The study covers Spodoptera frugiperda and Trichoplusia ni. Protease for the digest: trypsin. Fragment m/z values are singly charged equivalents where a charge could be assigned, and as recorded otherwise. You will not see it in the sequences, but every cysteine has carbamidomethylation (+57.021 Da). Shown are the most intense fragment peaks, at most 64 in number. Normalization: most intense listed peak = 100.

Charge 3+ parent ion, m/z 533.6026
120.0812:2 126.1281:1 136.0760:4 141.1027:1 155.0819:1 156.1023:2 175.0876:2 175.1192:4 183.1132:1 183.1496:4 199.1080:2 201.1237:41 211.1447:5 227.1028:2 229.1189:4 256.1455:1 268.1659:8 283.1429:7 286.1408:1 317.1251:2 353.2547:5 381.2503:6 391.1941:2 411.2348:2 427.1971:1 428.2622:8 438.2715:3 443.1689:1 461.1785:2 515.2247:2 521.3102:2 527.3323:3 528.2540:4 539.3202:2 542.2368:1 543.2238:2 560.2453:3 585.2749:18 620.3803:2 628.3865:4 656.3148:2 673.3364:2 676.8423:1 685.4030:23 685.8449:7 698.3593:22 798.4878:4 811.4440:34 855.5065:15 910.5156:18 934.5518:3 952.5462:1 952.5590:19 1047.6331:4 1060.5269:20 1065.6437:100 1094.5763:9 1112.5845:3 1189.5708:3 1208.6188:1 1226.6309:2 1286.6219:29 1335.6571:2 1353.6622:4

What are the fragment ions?
ion	m/z
y1+	175.1192
a2+	201.1237
b2+	229.1189
b3+	286.1408
y3+	391.1941
internal-GSNW[Oxidation]	461.1785
y4+	528.2540
y5+	585.2749
y12-H2O++	676.8423
y12++	685.8449
y6+	698.3593
y7+	811.4440
y8+	910.5156
y9-H2O+	1094.5763
y9+	1112.5845
b11+	1208.6188
y10+	1226.6309
y12-NH3+	1353.6622

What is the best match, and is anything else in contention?
DIGSNW[Oxidation]VILGHSER, 90%

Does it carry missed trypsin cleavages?
It has none.

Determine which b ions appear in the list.
b2, b3 and b11.

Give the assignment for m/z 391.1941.
The peak at m/z 391.1941 is y3+: the last 3 residues (SER), charge 1+.